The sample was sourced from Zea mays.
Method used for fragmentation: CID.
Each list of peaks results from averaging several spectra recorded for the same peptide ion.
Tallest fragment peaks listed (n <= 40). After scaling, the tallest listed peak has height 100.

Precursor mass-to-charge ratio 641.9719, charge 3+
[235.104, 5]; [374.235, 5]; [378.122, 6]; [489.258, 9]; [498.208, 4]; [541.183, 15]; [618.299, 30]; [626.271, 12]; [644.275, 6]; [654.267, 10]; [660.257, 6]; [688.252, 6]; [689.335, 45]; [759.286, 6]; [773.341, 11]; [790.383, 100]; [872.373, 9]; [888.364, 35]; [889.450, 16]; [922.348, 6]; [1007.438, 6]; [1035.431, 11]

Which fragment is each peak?
235.104 b2, 374.235 y3, 378.122 internal DFD, 489.258 y4, 541.183 internal YDFD, 618.299 y5, 626.271 b5, 689.335 y6, 773.341 b6, 790.383 y7, 888.364 b7, 889.450 y8, 1007.438 a8, 1035.431 b8

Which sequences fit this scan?
YAIYDFDFVTAEDVQK (prob. 99%)

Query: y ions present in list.
y3, y4, y5, y6, y7 and y8.

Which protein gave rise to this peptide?
Actin-depolymerizing factor 3 (ADF3, Q41764), residues 67 to 82.